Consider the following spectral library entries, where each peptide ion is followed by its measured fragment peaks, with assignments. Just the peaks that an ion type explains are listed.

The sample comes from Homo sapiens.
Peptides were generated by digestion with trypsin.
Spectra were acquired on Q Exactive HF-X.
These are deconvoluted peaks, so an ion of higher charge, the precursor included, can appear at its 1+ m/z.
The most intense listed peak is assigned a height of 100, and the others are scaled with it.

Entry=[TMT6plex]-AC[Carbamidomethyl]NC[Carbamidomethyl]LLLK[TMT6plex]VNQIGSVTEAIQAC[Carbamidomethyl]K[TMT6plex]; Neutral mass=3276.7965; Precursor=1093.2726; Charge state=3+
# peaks
230.17 | 100.0 = whole tag
273.21 | 9.5 = a1
301.21 | 15.6 = b1
376.28 | 30.1 = y1
461.24 | 6.3 = b2
536.31 | 25.6 = y2
575.28 | 5.4 = b3
607.35 | 27.3 = y3
707.32 | 4.4 = a4
718.38 | 4.6 = y4-17
735.32 | 10.0 = b4
735.40 | 29.5 = y4
820.40 | 5.9 = a5
848.40 | 14.4 = b5
848.49 | 13.7 = y5
919.53 | 13.6 = y6
961.48 | 19.9 = b6
1048.57 | 6.3 = y7
1074.57 | 14.5 = b7
1149.62 | 18.5 = y8
1248.69 | 5.6 = y9
1335.72 | 7.4 = y10
1392.74 | 25.0 = y11
1403.83 | 12.9 = a8
1431.83 | 53.0 = b8
1502.90 | 6.8 = a9
1505.82 | 7.0 = y12
1530.90 | 21.8 = b9
1644.94 | 38.9 = b10
1745.00 | 21.0 = a11
1747.93 | 5.8 = y14
1773.00 | 59.6 = b11
1858.08 | 13.0 = a12
1886.08 | 20.6 = b12
1943.10 | 14.4 = b13
2012.12 | 7.0 = b14-18
2030.14 | 19.9 = b14
2101.20 | 4.6 = a15
2111.19 | 7.0 = b15-18
2129.20 | 8.5 = b15
2341.27 | 5.3 = b17-18
2359.30 | 14.3 = b17
2430.33 | 15.2 = b18
2543.42 | 4.4 = b19
P(correct): 99%

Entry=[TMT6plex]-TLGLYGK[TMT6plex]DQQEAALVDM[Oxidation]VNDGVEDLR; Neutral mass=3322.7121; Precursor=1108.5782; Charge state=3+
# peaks
158.09 | 4.0 = y1-17
175.12 | 20.2 = y1
230.17 | 32.1 = whole tag
271.18 | 5.9 = y2-17
288.20 | 100.0 = y2
303.22 | 7.4 = a1
331.22 | 20.6 = b1
403.23 | 6.5 = y3
416.31 | 3.5 = a2
444.30 | 10.6 = b2
501.32 | 12.3 = b3
532.27 | 2.3 = y4
586.41 | 4.6 = a4
614.41 | 11.7 = b4
688.36 | 49.4 = y6
777.47 | 6.5 = b5
803.39 | 2.8 = y7
917.44 | 4.4 = y8
1016.50 | 4.2 = y9
1099.54 | 15.7 = y10-64
1163.76 | 2.2 = a7
1191.75 | 6.5 = b7
1214.57 | 7.9 = y11-64
1306.78 | 42.3 = b8
1313.64 | 5.8 = y12-64
1406.85 | 3.3 = a9
1426.72 | 3.7 = y13-64
1434.84 | 8.6 = b9
1497.76 | 4.0 = y14-64
1534.90 | 6.5 = a10
1562.90 | 13.5 = b10
1568.80 | 4.0 = y15-64
1663.95 | 9.1 = a11
1691.94 | 29.4 = b11
1734.98 | 5.0 = a12
1745.96 | 2.2 = b12-17
1762.98 | 29.9 = b12
1806.02 | 4.8 = a13
1817.00 | 3.5 = b13-17
1834.02 | 42.5 = b13
1919.11 | 4.2 = a14
1929.08 | 2.3 = b14-18
1947.10 | 23.6 = b14
2144.18 | 2.6 = b16-17
2161.20 | 21.2 = b16
P(correct): 99%

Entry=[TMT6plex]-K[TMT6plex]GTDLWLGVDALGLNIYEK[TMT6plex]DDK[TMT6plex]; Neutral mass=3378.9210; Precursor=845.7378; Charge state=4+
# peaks
102.06 | 11.0 = imm. E
136.08 | 26.3 = imm. Y
159.09 | 20.6 = imm. W
230.17 | 85.5 = whole tag
242.15 | 4.6 = int(ALG)
272.13 | 5.6 = int(GVD)
357.18 | 4.7 = int(DALG)
376.28 | 42.3 = y1
491.30 | 7.2 = y2
860.53 | 100.0 = b4
963.59 | 5.8 = y4
973.61 | 45.6 = b5
1131.70 | 34.0 = a6
1159.69 | 46.2 = b6
1255.70 | 11.9 = y6
1272.78 | 20.2 = b7
1329.80 | 26.4 = b8
1428.87 | 5.4 = b9
1482.83 | 8.2 = y8
1543.90 | 28.1 = b10
1614.94 | 11.8 = b11
1652.93 | 18.8 = y10
1766.02 | 8.2 = y11
1837.06 | 9.7 = y12
1952.08 | 6.5 = y13
2108.17 | 6.9 = y15
3379.92 | 10.8 = p
P(correct): 99%

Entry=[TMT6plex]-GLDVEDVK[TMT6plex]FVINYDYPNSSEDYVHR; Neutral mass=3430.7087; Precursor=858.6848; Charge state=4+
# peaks
120.08 | 12.8 = imm. F
136.08 | 33.6 = imm. Y
158.09 | 6.9 = y1-17
175.12 | 66.5 = y1
230.17 | 100.0 = whole tag
515.30 | 15.8 = b3
574.31 | 13.4 = y4
689.34 | 7.2 = y5
992.45 | 9.8 = y8
1106.49 | 11.4 = y9
1203.54 | 29.7 = y10
1314.77 | 41.1 = b8
1433.85 | 8.2 = a9
1461.84 | 30.4 = b9
1532.91 | 11.1 = a10
1560.91 | 36.0 = b10
1674.00 | 11.3 = b11
1788.04 | 14.6 = b12
2066.13 | 39.3 = b14
P(correct): 98%